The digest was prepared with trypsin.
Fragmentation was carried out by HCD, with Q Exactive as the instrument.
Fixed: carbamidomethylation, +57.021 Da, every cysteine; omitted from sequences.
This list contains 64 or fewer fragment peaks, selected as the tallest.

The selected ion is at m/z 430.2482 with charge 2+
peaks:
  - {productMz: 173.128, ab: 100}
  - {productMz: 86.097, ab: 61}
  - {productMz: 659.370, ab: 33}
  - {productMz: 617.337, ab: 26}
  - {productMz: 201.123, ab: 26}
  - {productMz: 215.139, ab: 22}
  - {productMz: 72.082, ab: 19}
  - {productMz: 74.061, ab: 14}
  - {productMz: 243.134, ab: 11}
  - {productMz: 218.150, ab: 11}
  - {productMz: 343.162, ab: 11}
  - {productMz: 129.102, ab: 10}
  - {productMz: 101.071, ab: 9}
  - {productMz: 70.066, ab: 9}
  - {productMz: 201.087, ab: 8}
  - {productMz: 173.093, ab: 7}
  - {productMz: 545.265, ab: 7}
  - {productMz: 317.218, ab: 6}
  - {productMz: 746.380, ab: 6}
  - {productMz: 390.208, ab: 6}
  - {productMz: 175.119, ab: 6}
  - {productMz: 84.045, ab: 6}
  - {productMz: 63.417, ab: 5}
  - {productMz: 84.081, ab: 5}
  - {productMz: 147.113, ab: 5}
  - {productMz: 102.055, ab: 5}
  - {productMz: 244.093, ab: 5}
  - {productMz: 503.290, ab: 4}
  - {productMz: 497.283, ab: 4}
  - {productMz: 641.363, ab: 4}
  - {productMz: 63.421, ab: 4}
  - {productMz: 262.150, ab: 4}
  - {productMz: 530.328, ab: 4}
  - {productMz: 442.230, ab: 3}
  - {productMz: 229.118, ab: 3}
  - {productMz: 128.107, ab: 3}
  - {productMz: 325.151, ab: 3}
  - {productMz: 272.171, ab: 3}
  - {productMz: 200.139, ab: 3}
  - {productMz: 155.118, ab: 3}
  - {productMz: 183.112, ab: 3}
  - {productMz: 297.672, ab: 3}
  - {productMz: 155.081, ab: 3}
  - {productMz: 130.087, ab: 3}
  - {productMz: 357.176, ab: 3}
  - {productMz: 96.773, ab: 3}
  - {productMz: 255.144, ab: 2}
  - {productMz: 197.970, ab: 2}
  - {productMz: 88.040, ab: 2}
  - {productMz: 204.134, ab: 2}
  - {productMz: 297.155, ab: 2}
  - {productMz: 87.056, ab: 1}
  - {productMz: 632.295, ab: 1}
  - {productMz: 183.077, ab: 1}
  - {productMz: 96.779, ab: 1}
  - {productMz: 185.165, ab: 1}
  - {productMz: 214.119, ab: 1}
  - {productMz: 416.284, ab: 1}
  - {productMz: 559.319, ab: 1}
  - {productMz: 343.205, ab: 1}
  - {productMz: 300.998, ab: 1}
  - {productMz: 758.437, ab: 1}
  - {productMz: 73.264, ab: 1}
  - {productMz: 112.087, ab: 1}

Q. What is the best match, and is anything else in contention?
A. {"TVENVVAK": "firm"}

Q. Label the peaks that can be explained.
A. y1+ (147.113) | y2+ (218.150) | y3+ (317.218) | y4+ (416.284) | y5+ (530.328) | y6+ (659.370) | y7+ (758.437) | b2+ (201.123) | y1-H2O+ (129.102) | y1-NH3+ (130.087) | y2-H2O+ (200.139) | y6-H2O+ (641.363) | b2-H2O+ (183.112) | a1+ (74.061) | a2+ (173.128) | int. NV (214.119) | int. VE (229.118) | int. EN (244.093) | int. VEN-H2O (325.151) | int. VEN (343.162) | int. VENV (442.230) | immonium V (72.082) | immonium E-H2O (84.045) | immonium K-NH3 (84.081) | immonium N (87.056) | immonium E (102.055)

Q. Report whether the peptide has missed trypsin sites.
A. It has none.

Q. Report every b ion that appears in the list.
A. b2.